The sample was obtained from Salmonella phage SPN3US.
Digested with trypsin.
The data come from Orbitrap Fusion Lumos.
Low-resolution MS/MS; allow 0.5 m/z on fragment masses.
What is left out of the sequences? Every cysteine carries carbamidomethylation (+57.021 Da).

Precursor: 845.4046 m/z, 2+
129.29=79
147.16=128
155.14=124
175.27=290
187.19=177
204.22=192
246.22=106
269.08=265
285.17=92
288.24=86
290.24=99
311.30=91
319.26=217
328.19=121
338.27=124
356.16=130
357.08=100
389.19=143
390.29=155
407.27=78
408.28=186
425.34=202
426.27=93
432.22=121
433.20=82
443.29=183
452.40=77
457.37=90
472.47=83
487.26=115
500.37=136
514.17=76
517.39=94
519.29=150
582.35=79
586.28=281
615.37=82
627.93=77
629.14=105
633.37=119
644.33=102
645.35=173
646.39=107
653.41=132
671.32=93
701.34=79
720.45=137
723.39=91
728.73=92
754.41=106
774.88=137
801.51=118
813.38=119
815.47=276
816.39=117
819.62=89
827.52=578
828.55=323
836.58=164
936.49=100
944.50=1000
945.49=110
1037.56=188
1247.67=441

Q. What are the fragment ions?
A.
y12 1247.67
b3 269.08
y3 319.26
b5-18 or y8^2 425.34
y2 204.22
y10 1037.56
b5 443.29
y2-17 187.19
prec-18^2 836.58
y5 or y10^2 519.29
y7 720.45
b7 653.41
b4 356.16
y1 147.16
b2 155.14
b4-18 338.27
a4 328.19
y4 432.22
y6 633.37
b8 754.41
y9 936.49
y6-18 or y12-18^2 615.37
y1-18 129.29

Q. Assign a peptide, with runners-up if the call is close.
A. PGNSSPITSESNSIDGK - near certain

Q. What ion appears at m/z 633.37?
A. Identity of m/z 633.37: y6 - the last 6 residues (NSIDGK), charge 1+.

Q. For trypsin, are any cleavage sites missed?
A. No site was missed.

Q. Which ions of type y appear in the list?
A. y1, y2, y3, y4, y6, y7, y9, y10 and y12.

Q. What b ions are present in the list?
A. b2, b3, b4, b5, b7 and b8.